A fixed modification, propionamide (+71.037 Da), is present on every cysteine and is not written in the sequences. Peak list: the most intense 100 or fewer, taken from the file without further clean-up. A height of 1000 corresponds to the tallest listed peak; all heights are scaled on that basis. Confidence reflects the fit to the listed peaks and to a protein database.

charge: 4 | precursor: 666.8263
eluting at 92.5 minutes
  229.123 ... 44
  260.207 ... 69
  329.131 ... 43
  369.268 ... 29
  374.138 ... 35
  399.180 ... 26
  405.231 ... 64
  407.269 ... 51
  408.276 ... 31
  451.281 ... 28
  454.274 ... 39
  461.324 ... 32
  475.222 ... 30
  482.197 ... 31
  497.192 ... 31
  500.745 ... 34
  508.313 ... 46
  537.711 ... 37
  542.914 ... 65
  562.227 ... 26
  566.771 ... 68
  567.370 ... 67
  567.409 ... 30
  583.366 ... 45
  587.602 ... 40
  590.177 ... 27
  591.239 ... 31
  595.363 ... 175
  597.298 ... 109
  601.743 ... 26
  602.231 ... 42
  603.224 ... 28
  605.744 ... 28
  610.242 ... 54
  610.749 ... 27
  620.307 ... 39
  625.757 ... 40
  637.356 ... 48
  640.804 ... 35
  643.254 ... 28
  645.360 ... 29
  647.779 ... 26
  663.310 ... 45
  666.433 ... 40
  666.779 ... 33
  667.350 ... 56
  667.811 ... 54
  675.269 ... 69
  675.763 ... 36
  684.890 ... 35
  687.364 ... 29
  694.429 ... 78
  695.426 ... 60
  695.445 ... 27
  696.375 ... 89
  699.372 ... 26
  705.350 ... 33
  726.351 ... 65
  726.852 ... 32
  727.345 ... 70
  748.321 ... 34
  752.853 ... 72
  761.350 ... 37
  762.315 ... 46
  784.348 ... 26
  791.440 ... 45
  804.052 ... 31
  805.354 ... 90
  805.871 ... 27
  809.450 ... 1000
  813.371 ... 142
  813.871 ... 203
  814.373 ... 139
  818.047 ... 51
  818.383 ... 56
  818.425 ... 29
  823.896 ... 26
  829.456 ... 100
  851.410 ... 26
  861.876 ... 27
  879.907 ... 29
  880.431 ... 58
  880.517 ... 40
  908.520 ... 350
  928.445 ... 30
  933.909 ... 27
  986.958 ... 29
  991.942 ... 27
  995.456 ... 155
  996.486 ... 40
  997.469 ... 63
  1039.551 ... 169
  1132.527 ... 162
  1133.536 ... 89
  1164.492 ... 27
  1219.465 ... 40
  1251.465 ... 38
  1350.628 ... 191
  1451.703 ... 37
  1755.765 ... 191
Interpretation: LVRPEVDVMCTAFHDNEETFLK [near certain, 99%]
Modified residues: only the fixed ones; Chemical formula: C117H182N30O37S2; Monoisotopic mass: 2663.2724 Da; Intensity explained: 54%; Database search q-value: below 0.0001; Source protein: Albumin (ALB, P02768); Observed mass: 2663.276 Da; Order not fixed by the main ion series: L1-V2, P4-E5, A12-F13, N16-E17, F20-K22
Fragment assignments: y3 (407.269), y4 (508.313), y5 (637.356), y7 (880.431), y8 (995.456), y9 (1132.527), y9(2+) (566.771), y11 (1350.628), y12 (1451.703), y12(2+) (726.351), y13(2+) (813.371), y20(3+) (818.047), b3 (369.268), b5 (595.363), b6 (694.429), b7 (809.450), b7(2+) (405.231), b8 (908.520), b9 (1039.551), b7-H2O (791.440), a6 (666.433), b6+i (695.426), y12(2+)+i (726.852), y13(2+)+i (813.871), y13(2+)+2i (814.373), y20(3+)+i (818.383), y9+i (1133.536)

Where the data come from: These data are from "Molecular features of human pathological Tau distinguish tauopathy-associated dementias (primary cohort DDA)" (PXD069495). organism=Homo sapiens. The sample: material: cerebral cortex; clinical group: Alzheimer disease; extract: sarkosyl-insoluble fraction. Digestion was done with trypsin. Instrument | timsTOF Pro.